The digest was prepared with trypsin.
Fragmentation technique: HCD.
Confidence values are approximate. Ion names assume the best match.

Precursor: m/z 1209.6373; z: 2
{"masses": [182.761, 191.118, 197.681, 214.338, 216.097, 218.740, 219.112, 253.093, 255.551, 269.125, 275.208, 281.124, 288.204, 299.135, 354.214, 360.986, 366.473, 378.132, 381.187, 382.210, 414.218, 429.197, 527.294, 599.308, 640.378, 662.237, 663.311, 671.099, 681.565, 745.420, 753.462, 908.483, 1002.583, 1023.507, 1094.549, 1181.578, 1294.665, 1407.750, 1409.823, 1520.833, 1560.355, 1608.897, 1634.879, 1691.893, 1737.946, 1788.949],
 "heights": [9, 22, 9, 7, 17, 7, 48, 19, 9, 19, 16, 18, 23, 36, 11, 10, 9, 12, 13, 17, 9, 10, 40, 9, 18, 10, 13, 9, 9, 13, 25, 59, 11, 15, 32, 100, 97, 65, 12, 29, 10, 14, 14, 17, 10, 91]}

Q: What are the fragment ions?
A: 288.204 (y2 +LR), 745.420 (y6), 908.483 (y7 +Y), 1023.507 (y8 +D), 1094.549 (y9 +A), 1181.578 (y10 +S), 1294.665 (y11 +L), 1407.750 (y12 +L), 1520.833 (y13 +L), 1634.879 (y14 +N), 1691.893 (y15 +G), 1788.949 (y16 +P), 219.112 (b2 +AF), 640.378 (y5-H2O), 191.118 (a2), 216.097 (int. SQ), 269.125 (int. NPG), 281.124 (int. PSN-H2O), 299.135 (int. PSN), 382.210 (int. PGNL)

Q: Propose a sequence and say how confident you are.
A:
1) AFIPSNPGNLLLSADYSQIELR: near certain

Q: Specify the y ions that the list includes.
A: y2, y6, y7, y8, y9, y10, y11, y12, y13, y14, y15 and y16.

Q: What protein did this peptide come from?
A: DNA polymerase I (polA, Q8KBW5), residues 711 to 732.

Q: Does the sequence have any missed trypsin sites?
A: No.